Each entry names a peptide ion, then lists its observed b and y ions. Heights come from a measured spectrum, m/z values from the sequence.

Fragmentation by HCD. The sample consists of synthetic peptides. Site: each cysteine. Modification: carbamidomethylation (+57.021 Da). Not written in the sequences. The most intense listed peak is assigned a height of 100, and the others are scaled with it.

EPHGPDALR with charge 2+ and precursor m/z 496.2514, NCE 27
[383.2037, 100] = y7 2+
[628.3413, 27] = y6
[431.7301, 12] = y8 2+
[571.3198, 12] = y5
[765.4002, 10] = y7
[359.2401, 7] = y3
[364.1616, 4] = b3
[175.1190, 4] = y1
[227.1026, 1] = b2
[421.1830, 1] = b4
[288.2030, 1] = y2

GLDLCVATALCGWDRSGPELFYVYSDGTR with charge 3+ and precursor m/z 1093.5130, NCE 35
[333.1881, 100] = y3
[286.1397, 56] = b3
[175.1190, 44] = y1
[171.1128, 38] = b2
[873.9259, 32] = y15 2+
[698.3104, 22] = y6
[1360.6423, 22] = y24 2+
[1311.1082, 22] = y23 2+
[1189.5471, 13] = y20 2+
[1107.5105, 12] = y9
[1220.5946, 11] = y10
[535.2471, 11] = y5
[960.4421, 10] = y8
[797.3788, 10] = y7
[1275.5895, 9] = y22 2+
[1133.0051, 9] = y19 2+
[1225.0657, 8] = y21 2+

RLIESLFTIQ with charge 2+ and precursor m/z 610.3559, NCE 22
[147.0764, 100] = y1
[1073.6354, 94] = b9
[960.5513, 60] = b8
[480.7793, 45] = b8 2+
[260.1605, 36] = y2
[859.5036, 36] = b7
[712.4352, 18] = b6
[537.3213, 17] = b9 2+
[361.2082, 15] = y3
[508.2766, 9] = y4
[430.2554, 7] = b7 2+
[512.3191, 5] = b4
[383.2765, 3] = b3
[599.3511, 3] = b5
[708.3926, 1] = y6
[621.3607, 1] = y5
[356.7213, 1] = b6 2+
[837.4352, 1] = y7
[270.1924, 1] = b2
[950.5193, 1] = y8